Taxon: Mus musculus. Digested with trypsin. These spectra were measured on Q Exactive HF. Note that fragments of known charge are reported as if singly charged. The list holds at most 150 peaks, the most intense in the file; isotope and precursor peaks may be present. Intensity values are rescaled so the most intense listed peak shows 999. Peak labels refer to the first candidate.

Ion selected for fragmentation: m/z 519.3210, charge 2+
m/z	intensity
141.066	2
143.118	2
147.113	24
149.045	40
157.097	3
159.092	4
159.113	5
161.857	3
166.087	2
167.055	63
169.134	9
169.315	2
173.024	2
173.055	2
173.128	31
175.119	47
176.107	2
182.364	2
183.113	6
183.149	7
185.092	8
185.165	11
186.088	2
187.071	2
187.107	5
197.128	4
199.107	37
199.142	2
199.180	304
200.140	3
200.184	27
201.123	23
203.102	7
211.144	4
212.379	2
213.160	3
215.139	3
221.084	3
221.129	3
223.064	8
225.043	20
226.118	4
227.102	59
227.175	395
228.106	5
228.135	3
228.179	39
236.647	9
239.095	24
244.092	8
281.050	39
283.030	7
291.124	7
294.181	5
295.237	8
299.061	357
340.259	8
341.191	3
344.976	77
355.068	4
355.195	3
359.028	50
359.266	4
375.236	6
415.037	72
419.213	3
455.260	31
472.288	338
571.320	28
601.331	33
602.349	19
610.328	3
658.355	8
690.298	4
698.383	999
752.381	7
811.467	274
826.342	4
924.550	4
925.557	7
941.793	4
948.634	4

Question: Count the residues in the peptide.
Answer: The peptide has 9 residues.

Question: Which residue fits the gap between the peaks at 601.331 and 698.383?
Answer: The spacing of 97.052 matches proline (P), whose residue mass is 97.053.

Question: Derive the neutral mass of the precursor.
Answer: Neutral mass = 2 × (m/z − 1.00728) = 1036.627 Da.

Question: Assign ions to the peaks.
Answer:
y1 +R	175.119
y3 +SI	375.236
y4 +P	472.288
y4²⁺	236.647
y5 +E	601.331
y6 +P	698.383
y7 +L	811.467
y8 +L	924.550
b2 +IL	227.175
b3 +L	340.259
y4-NH3	455.260
y4-NH3²⁺	228.135
a2	199.180
int(PS-CO)	157.097
int(SI-CO)	173.128
int(SI-H2O)	183.113
int(LP-CO)	183.149
int(PS)	185.092
int(PE-CO)	199.107
int(SI)	201.123
int(LP)	211.144
int(PE)	227.102
a2 iso1	200.184
int(PE) iso1	228.106
b2 iso1	228.179

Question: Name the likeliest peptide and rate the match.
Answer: {"ILLPEPSIR": "99%"}

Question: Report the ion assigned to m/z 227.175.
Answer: m/z 227.175 is b2: the first 2 residues (IL), charge 1+.

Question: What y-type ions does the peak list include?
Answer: y1, y3, y4, y5, y6, y7 and y8.

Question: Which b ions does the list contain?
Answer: b2 and b3.